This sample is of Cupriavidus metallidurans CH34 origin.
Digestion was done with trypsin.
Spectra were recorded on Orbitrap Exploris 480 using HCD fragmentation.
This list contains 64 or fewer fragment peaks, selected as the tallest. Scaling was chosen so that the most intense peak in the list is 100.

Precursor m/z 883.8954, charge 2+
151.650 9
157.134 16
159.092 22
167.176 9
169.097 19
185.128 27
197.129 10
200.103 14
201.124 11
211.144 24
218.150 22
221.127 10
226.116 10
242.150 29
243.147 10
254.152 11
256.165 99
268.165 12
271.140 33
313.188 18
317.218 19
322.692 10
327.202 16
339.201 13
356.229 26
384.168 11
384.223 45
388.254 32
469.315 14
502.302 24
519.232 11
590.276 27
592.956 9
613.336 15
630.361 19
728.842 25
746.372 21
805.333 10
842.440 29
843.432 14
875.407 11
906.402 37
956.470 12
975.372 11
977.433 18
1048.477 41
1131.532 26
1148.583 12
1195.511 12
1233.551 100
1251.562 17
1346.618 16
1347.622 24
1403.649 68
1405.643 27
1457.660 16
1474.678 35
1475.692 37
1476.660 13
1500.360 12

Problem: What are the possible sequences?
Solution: LSANWM[+15.9949]AAC[+57.0215]GVAGEDAK
ID confidence: 99%

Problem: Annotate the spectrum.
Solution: 159.092 -> imm. W, 201.124 -> b2+, 218.150 -> y2+, 254.152 -> b3-H2O+, 519.232 -> y5+, 590.276 -> y6+, 746.372 -> y8+, 906.402 -> y9+, 977.433 -> y10+, 1048.477 -> y11+, 1195.511 -> y12+

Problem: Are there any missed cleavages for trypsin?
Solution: No missed sites.

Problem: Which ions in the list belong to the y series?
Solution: y2, y5, y6, y8, y9, y10, y11 and y12.